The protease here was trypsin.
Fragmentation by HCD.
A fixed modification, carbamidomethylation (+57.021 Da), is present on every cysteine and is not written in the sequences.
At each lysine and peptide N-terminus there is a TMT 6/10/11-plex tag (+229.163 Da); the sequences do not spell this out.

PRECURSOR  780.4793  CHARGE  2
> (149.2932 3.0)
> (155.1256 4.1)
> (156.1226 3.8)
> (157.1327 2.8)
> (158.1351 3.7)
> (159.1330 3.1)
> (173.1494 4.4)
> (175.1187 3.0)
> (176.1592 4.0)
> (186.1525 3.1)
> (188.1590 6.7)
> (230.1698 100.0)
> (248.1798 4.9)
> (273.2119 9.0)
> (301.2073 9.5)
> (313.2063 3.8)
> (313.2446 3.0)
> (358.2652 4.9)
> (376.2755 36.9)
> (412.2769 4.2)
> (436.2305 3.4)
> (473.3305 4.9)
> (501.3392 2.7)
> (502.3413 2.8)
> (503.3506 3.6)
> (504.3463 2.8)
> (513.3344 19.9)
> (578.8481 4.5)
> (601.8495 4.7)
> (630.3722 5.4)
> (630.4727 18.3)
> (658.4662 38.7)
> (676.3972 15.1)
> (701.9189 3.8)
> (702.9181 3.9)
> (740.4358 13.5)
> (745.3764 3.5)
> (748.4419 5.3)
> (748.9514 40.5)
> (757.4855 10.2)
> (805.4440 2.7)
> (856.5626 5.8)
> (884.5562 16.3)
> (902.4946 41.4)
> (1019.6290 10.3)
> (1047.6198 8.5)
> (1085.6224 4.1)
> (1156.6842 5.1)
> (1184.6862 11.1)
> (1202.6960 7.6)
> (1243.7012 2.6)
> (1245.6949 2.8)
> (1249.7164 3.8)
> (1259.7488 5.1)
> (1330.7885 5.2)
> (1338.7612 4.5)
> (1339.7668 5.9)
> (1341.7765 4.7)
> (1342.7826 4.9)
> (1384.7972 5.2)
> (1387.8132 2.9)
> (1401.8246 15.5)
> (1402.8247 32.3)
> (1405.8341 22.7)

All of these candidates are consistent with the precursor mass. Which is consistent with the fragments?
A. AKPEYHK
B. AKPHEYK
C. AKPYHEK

A, i.e. AKPEYHK. Series b and y, matched ions: 12 for A, 8 for B and 8 for C.

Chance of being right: 0.99
Explained peaks: intact tag = 230.17; a1 = 273.21; b1 = 301.21; y1-H2O = 358.27; y1 = 376.28; y2 = 513.33; y6(2+) = 630.37; a2 = 630.47; b2 = 658.47; y3 = 676.40; y4 = 805.44; a4 = 856.56; b4 = 884.56; y5 = 902.49; a5 = 1019.63; b5 = 1047.62; a6 = 1156.68; b6 = 1184.69; y6 = 1259.75